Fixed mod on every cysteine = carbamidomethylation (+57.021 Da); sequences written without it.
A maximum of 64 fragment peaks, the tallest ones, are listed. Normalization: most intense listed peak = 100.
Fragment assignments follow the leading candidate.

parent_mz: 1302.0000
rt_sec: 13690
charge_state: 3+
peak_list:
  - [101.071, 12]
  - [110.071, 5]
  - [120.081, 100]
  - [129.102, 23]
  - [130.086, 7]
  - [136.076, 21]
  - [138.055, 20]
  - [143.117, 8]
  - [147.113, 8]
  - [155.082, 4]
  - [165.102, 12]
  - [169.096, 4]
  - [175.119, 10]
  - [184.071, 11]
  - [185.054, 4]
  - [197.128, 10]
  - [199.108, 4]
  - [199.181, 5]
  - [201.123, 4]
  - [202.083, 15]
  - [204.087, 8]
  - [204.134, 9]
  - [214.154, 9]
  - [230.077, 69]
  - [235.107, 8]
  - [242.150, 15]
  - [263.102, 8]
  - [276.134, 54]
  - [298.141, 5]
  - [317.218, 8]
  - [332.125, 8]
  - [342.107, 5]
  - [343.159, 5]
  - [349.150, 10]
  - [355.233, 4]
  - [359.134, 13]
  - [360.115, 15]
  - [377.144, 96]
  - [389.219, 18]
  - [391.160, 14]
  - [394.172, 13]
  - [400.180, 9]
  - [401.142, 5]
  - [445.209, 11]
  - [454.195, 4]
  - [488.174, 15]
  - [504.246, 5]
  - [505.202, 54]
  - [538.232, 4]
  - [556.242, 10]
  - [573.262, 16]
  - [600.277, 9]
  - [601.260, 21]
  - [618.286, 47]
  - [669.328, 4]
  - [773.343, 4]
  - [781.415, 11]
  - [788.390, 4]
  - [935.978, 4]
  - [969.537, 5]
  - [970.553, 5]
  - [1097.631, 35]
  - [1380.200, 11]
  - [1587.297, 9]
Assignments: 147.11 -> y1; 204.13 -> y2; 317.22 -> y3; 1097.63 -> y10; 1380.20 -> y25²⁺; 230.08 -> b2; 377.14 -> b3; 505.20 -> b4; 618.29 -> b5; 788.39 -> b7; 129.10 -> y1-H2O; 130.09 -> y1-NH3; 359.13 -> b3-H2O; 360.12 -> b3-NH3; 488.17 -> b4-NH3; 600.28 -> b5-H2O; 601.26 -> b5-NH3; 202.08 -> a2; 349.15 -> a3; 201.12 -> internal LS; 214.15 -> internal QL-CO; 235.11 -> internal DF-CO; 242.15 -> internal QL; 263.10 -> internal DF; 276.13 -> internal FQ; 343.16 -> internal GDLG; 355.23 -> internal QLI; 389.22 -> internal FQL; 391.16 -> internal DFQ; 504.25 -> internal DFQL; 101.07 -> imm(Q); 120.08 -> imm(F); 136.08 -> imm(Y)
Best match: NDFQLIGIQDGYLSLLQDSGEVREDLRLPEGDLGK picked at isotope +1
Estimated confidence: 85%
Other possibilities: something unlisted (15%)
PTMs: none
Elemental formula: C170H272N46O59
Theoretical neutral mass: 3901.9698 Da
Explained intensity: 76%
Measured neutral mass: 3902.978 Da (M+1 peak)
Order taken from the database: N1-D2, I6-G7, I8-D10, G11-D25, L26-D32

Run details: Biological source: Homo sapiens. Sample conditions: strain: HUVEC (primary human umbilical vein endothelial cells); material: endothelial cells; extract: cytoplasmic protein fraction; treatment: untreated control; method: Q Exactive, data-dependent acquisition, label-free. The proteins underwent trypsin digestion. Fragmentation by HCD.